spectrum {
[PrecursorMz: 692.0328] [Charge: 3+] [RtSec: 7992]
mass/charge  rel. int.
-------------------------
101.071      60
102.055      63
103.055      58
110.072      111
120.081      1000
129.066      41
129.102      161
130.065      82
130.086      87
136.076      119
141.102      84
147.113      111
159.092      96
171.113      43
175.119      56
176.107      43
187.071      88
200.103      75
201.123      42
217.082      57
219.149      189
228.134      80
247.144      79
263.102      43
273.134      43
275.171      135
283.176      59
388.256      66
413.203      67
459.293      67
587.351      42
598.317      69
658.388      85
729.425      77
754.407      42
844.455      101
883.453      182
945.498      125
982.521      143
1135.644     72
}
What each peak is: 101.07 imm Q, 102.06 imm E, 120.08 imm F, 129.07 int. GA, 129.10 y1-H2O, 130.09 y1-NH3, 147.11 y1, 171.11 int. LG, 187.07 int. GE, 200.10 int. AQ, 201.12 y2-NH3, 217.08 int. TD, 219.15 int. VF-CO, 247.14 int. VF, 275.17 y3, 283.18 b2, 388.26 y4, 413.20 int. PTVD, 459.29 y5, 587.35 y6, 598.32 b5, 658.39 y7, 729.43 y8, 754.41 b7, 844.46 y9, 883.45 b8, 945.50 y10, 982.52 b9
Putative IDs: {"(+57.02)-KPTVDVGEVFTDAAQALGAK": 0.25, "K(+57.02)PTVDVGEVFTDAAQALGAK": 0.20, "KPTVD(+57.02)VGEVFTDAAQALGAK": 0.10}

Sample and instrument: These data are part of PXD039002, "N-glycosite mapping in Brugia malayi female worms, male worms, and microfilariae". Sample: Brugia malayi. Conditions of this sample: material: microfilariae; time: microfilariae; treatment: PNGase F deglycosylation in 18O water; extract: total tryptic peptides (no enrichment). The digesting enzyme was trypsin. MS2 spectra: HCD, acquired on Q Exactive.